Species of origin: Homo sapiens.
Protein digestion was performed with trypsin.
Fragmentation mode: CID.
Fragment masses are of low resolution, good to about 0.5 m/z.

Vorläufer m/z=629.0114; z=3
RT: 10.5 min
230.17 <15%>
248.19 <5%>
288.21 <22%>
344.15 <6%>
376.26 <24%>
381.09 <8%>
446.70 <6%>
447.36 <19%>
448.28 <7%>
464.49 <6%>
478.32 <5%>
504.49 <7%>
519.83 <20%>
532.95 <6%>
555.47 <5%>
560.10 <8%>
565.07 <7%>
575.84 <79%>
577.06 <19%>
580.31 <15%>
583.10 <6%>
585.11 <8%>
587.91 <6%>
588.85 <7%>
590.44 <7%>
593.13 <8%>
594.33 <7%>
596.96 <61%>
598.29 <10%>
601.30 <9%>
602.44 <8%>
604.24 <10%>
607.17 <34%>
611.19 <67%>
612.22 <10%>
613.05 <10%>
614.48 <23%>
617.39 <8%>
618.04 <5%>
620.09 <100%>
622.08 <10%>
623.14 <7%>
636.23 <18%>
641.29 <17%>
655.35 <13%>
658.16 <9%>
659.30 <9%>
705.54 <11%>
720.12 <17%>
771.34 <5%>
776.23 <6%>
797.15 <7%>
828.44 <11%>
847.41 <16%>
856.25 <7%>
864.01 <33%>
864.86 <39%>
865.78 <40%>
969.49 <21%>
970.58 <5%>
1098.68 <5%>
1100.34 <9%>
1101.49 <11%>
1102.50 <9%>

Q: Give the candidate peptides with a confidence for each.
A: [TMT6plex]-NTGRPPGEAAEEAK[TMT6plex], 99%

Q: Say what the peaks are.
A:
ion	m/z
y1	376.26
y2	447.36
y4	705.54
y6	847.41
y10++	614.48
y13++	771.34
b1	344.15
b8++	519.83
b9++	555.47
b11++	655.35
b12++	720.12
b4-NH3	641.29
y2 13C	448.28

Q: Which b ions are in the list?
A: b1, b8, b9, b11 and b12.